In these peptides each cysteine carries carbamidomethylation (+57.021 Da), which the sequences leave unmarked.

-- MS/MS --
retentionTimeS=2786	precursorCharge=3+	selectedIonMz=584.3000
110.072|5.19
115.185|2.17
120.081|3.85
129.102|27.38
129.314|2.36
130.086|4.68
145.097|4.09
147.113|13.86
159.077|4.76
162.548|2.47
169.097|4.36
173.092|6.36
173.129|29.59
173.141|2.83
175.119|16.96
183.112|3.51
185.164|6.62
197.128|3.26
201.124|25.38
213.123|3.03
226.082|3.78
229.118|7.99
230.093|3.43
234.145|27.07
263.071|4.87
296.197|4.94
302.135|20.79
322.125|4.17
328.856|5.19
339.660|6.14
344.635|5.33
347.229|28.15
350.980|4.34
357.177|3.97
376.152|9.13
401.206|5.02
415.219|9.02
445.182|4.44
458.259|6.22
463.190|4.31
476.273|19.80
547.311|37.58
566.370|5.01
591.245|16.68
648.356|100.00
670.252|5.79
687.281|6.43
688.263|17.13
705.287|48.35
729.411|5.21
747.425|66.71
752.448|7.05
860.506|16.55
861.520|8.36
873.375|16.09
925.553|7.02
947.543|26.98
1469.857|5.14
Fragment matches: 147.113 (y1) | 234.145 (y2) | 347.229 (y3) | 476.273 (y4) | 547.311 (y5) | 648.356 (y6) | 747.425 (y7) | 860.506 (y8) | 947.543 (y9) | 229.118 (b2) | 376.152 (b3) | 463.190 (b4) | 591.245 (b5) | 705.287 (b6) | 129.102 (y1-H2O) | 130.086 (y1-NH3) | 458.259 (y4-H2O) | 729.411 (y7-H2O) | 687.281 (b6-H2O) | 688.263 (b6-NH3) | 873.375 (b8-H2O) | 201.124 (a2) | 145.097 (int TA-CO) | 173.092 (int TA) | 263.071 (int DM[+15.9949]) | 302.135 (int TAE) | 401.206 (int VTAE) | 415.219 (int TAEL)
Call: LDM[+15.9949]SQNVSLVTAELSK (very high)
Modifications: oxidation on M3 | Molecular formula: C73H127N19O28S | Monoisotopic mass: 1749.8819 Da | Share of listed intensity explained: 77% | Bond coverage: 14 of 15 | From protein: Equilibrative nucleoside transporter 1 (SLC29A1, Q99808) | Residues: 43-58 | Taxon: Homo sapiens

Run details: The sample material stems from Homo sapiens. Digestion was done with trypsin. Fragmentation by HCD.